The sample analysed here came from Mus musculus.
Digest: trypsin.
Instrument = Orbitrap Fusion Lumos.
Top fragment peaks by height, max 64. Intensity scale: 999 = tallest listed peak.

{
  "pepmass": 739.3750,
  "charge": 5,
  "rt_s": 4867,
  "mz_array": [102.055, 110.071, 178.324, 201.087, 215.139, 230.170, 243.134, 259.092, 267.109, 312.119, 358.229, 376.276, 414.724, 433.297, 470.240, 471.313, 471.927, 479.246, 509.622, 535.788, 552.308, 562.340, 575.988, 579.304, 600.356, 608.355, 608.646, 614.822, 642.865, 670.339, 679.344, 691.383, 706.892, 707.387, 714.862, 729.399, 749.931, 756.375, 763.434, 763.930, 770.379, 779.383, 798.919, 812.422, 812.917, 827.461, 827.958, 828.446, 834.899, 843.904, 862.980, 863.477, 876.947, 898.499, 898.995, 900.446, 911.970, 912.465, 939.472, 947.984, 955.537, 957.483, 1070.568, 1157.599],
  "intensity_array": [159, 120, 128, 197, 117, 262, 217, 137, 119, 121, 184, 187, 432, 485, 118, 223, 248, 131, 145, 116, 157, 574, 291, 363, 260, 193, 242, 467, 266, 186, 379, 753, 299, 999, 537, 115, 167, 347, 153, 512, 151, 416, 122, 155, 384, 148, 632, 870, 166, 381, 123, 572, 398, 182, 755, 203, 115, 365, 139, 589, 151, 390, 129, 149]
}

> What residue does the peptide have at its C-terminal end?
Lysine, K.

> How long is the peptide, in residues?
Length: 26 residues.

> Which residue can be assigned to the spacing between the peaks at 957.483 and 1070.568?
The spacing comes out at 113.085. That corresponds to leucine or isoleucine (L/I), residue mass 113.084.

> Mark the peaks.
376.276: y1 +K[TMT6plex]
433.297: y2 +G
562.340: y3 +E
691.383: y4 +E
828.446: y5 +H
414.724: y5^2+
957.483: y6 +E
479.246: y6^2+
1070.568: y7 +L
535.788: y7^2+
1157.599: y8 +S
579.304: y8^2+
614.822: y9^2+ +A
679.344: y10^2+ +E
714.862: y11^2+ +A
779.383: y12^2+ +E
843.904: y13^2+ +E
900.446: y14^2+ +L
358.229: b1 +[TMT6plex]-Q
471.313: b2 +I
600.356: b3 +E
812.422: b9^2+
911.970: b11^2+ +QA
939.472: y6-H2O
470.240: y6-H2O^2+
670.339: y10-H2O^2+
770.379: y12-H2O^2+
834.899: y13-H2O^2+
706.892: b8-H3PO4^2+
763.434: b9-H3PO4^2+
827.461: b10-H3PO4^2+
862.980: b11-H3PO4^2+
898.499: b12-H3PO4^2+
201.087: internal-EA
215.139: internal-IE-CO
243.134: internal-IE
259.092: internal-EE
267.109: internal-EH
102.055: imm(E)
110.071: imm(H)
230.170: tag ion

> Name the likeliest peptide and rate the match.
[TMT6plex]-QIEQEK[TMT6plex]S[Phospho]ELQAALEEAEASLEHEEGK[TMT6plex] (confidence 0.99)